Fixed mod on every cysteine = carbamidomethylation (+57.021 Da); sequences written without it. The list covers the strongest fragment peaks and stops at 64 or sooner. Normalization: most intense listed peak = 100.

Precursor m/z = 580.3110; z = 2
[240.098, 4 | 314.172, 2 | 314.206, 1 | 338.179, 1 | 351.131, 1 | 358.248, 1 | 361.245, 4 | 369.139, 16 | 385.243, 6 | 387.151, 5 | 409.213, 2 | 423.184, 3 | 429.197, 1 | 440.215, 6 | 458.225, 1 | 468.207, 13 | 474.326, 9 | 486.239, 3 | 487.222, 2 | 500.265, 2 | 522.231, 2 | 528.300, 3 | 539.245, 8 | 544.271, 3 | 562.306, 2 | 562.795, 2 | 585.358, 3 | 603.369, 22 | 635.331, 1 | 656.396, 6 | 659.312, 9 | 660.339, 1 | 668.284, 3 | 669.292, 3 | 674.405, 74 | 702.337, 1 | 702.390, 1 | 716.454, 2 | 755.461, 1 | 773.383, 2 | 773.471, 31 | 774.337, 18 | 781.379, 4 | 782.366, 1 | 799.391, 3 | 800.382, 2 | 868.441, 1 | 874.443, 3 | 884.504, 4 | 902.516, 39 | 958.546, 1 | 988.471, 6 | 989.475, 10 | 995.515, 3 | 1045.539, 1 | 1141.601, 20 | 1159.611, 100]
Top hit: EQEVAELK(hib)K - 90%
Mods: hydroxyisobutyrylation on K8
Chemical formula: C50H86N12O19
Precursor mass error: -5.0 ppm
Bond coverage: 6 of 8
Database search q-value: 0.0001
Protein match: Myosin-10 (Myh10, Q61879)
Marked peaks: 240.098 is b2-H2O+ | 314.172 is internal-AEL | 361.245 is y2+ | 369.139 is b3-H2O+ | 387.151 is b3+ | 429.197 is internal-EVAE | 468.207 is b4-H2O+ | 474.326 is y3+ | 528.300 is internal-AELK(hib) | 539.245 is b5-H2O+ | 585.358 is y4-H2O+ | 603.369 is y4+ | 656.396 is y5-H2O+ | 668.284 is b6-H2O+ | 674.405 is y5+ | 755.461 is y6-H2O+ | 773.471 is y6+ | 781.379 is b7-H2O+ | 782.366 is b7-NH3+ | 799.391 is b7+ | 884.504 is y7-H2O+ | 902.516 is y7+ | 995.515 is b8-H2O+ | 1159.611 is precursor+

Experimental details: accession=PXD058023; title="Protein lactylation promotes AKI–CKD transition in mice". The biological source of the sample is Mus musculus. Recorded for this sample: material: kidney. The peptides come from proteins digested with trypsin. Acquisition instrument: timsTOF Pro. The software merged each recognised isotope cluster into one peak at charge 1.